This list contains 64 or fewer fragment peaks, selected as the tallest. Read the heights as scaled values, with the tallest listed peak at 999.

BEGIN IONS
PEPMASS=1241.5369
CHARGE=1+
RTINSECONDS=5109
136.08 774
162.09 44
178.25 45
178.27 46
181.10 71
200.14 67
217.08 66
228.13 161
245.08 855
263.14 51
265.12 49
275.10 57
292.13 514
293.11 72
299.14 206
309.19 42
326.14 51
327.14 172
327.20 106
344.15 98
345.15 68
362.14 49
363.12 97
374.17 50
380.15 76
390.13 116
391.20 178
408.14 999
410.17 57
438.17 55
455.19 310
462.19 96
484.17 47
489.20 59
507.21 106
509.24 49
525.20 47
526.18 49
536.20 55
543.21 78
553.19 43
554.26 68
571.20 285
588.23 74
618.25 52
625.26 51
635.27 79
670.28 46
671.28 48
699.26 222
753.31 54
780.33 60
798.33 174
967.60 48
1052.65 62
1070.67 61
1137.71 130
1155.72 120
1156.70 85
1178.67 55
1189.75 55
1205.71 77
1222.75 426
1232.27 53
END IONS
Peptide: DEYYQVVYY - 0.99
Formula: C60H76N10O19 | Monoisotopic mass: 1240.5288 Da | Mass error: +0.6 ppm | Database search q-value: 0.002
Labelled peaks: 345.15 is y2, 245.08 is b2, 408.14 is b3, 571.20 is b4, 699.26 is b5, 798.33 is b6, 327.14 is y2-H2O, 553.19 is b4-H2O, 217.08 is a2, 380.15 is a3, 543.21 is a4, 200.14 is QV-CO internal, 228.13 is QV internal, 263.14 is VY internal, 265.12 is EY-CO internal, 275.10 is EY-H2O internal, 292.13 is YQ internal, 293.11 is EY internal, 327.20 is QVV internal, 391.20 is YQV internal, 455.19 is YYQ internal, 136.08 is Y immonium

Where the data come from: The material is from Homo sapiens. Recorded for this sample: clinical group: acute myeloid leukemia; extract: HLA-bound peptides (immunoprecipitation). The workflow contained no protease digestion step. Note that fragmentation was by HCD.